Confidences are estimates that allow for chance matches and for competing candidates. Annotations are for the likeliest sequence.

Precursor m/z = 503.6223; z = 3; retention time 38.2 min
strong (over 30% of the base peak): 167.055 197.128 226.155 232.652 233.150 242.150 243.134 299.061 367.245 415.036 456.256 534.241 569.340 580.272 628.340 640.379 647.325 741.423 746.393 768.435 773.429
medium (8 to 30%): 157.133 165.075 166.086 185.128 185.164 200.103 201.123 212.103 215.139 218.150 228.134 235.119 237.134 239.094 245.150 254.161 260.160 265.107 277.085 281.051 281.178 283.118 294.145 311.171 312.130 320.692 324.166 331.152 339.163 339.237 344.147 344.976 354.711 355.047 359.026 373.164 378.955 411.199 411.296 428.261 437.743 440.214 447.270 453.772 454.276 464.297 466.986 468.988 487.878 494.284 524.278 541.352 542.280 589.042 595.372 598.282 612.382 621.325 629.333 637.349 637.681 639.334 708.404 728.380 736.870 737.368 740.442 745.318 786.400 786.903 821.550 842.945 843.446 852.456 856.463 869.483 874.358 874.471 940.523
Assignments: 218.150 is y2; 454.276 is y4; 628.340 is y6; 741.423 is y7; 869.483 is y8; 940.523 is y9; 456.256 is b4; 569.340 is b5; 640.379 is b6; 320.692 is b6++; 768.435 is b7; 201.123 is y2-NH3; 524.278 is y5-NH3; 852.456 is y8-NH3; 637.349 is b12-H2O++; 428.261 is a4; 612.382 is a6; 740.442 is a7; 312.130 is SSH internal; 324.166 is SHV internal; 411.199 is SSHV internal
Suggested sequence: REAVIAQISSHVKA
Probability correct: 0.99
Formula: C65H113N21O20 | Calculated mass: 1507.8471 Da | Mass error: -1.3 ppm | Matched intensity: 26% | Bond coverage: 7 of 13 | Species: Homo sapiens | Precursor neutral mass: 1507.845 Da

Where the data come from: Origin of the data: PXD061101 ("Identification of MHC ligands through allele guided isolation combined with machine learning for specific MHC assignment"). Organism of origin: Homo sapiens. W6/32 immunoprecipitation of MHC class I from CHAPS lysates, TFA elution, split onto C18 Sep-Pak with 5/20/35/50% ACN or sequential elution, C18 desalting; nanoLC (EASY-nLC 1200, C18-AQ, 44 min) on Orbitrap Exploris 480 / Q Exactive, DDA. Sample details: strain: LP-1; material: cell line MHC class I immunopeptides; extract: sequential acetonitrile elution (mix). Protease digestion: not performed. Fragmentation used: HCD.